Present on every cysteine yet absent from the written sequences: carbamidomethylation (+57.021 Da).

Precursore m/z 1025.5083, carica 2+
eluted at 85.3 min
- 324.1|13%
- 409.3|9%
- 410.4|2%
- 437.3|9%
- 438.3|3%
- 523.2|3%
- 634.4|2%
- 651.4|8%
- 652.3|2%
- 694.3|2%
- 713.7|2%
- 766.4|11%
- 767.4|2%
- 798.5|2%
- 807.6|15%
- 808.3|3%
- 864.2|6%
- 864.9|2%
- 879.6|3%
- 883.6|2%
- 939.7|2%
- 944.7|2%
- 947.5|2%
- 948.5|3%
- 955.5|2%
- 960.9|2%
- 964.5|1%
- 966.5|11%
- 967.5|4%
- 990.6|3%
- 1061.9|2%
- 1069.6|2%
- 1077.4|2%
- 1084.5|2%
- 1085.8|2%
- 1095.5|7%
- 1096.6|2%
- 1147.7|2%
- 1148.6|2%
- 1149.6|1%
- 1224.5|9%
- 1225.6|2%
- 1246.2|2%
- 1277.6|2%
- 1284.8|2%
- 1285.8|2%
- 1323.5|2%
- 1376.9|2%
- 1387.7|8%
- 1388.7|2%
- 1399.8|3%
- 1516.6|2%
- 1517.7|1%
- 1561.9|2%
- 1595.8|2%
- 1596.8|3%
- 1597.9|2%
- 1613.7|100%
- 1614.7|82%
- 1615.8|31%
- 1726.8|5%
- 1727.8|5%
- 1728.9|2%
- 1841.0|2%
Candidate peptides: {"PILIPEYEESLDQYNAR": "confident, 99%"}
Source protein: Solute-binding protein family 5 domain-containing protein (mhp164, Q601N8); Protein positions: 792-808; Observed mass: 2049.002 Da
Peaks accounted for: b3 = 324.1, a4 = 409.3, b4 = 437.3, b4 13C = 438.3, y4 = 523.2, y5 = 651.4, y5 13C = 652.3, y11++ = 694.3, y6 = 766.4, y6 13C = 767.4, y13++ = 807.6, y14++ = 864.2, y7 = 879.6, y8-H2O = 948.5, b8 = 955.5, y8 = 966.5, y8 13C = 967.5, b9 = 1084.5, y9 = 1095.5, y9 13C = 1096.6, y10 = 1224.5, y10 13C = 1225.6, b11 = 1284.8, b11 13C = 1285.8, y11 = 1387.7, y11 13C = 1388.7, b12 = 1399.8, y12 = 1516.6, y12 13C = 1517.7, y13-H2O = 1595.8, y13-NH3 = 1596.8, y13-NH3 13C = 1597.9, y13 = 1613.7, y13 13C = 1614.7, y14 = 1726.8, y14 13C = 1727.8

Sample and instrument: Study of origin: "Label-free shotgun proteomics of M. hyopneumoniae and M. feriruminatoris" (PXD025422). Organisms in this study: Mesomycoplasma hyopneumoniae 232 and Mycoplasma feriruminatoris. Experimental condition: strain: 232; material: cells; medium: Hayflick medium without glucose with 0.5% sodium pyruvate; time: 48 h growth. Proteins were subjected to digestion with trypsin. Peptides were fragmented with CID and the spectra were recorded on LTQ Orbitrap Velos. The fragment scans are low resolution (about ±0.5 m/z).